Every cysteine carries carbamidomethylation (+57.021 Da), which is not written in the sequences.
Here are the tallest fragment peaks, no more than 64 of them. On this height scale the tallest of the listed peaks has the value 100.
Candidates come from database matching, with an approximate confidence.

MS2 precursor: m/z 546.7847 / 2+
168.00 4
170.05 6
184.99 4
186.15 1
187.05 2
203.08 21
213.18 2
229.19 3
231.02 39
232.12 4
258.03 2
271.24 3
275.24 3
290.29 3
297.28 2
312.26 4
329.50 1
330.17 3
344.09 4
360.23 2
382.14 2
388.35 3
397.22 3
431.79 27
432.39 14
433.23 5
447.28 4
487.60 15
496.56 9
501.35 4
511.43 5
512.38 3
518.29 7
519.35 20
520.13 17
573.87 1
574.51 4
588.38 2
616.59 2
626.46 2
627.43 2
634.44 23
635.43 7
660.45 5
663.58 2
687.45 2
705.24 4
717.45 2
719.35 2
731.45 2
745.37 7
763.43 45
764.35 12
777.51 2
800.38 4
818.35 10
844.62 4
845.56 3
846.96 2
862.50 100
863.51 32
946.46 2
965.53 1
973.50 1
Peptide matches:
- TEVEDMLKK [99%]
PTMs: none
Calculated mass: 1091.5533 Da
Backbone bonds with an ion: 8 of 8
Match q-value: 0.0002
Source protein: Cell wall-associated protease (wprA, P54423)
Position in protein: 673-681
Measured neutral mass: 1091.555 Da
Residues the ladder does not order: none
Peak labels:
203.08  a2
231.02  b2
275.24  y2
312.26  b3-H2O
330.17  b3
388.35  y3
431.79  y7²⁺
496.56  y8²⁺
501.35  y4-H2O
519.35  y4
634.44  y5
635.43  y5 isotope
705.24  b6
745.37  y6-H2O
763.43  y6
764.35  y6 isotope
800.38  b7-H2O
818.35  b7
862.50  y7
863.51  y7 isotope
946.46  b8
973.50  y8-H2O

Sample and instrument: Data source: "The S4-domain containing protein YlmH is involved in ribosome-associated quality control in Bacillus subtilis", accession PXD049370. The sample was sourced from Bacillus subtilis subsp. subtilis str. 168. Recorded for this sample: strain: 168; material: cells; medium: LB; extract: anti-FLAG affinity pull-down, in-gel tryptic digest. Digestion protease: trypsin. For these measurements the instrument was Q Exactive Plus. Fragments were measured at unit resolution, so match them within 0.5 m/z.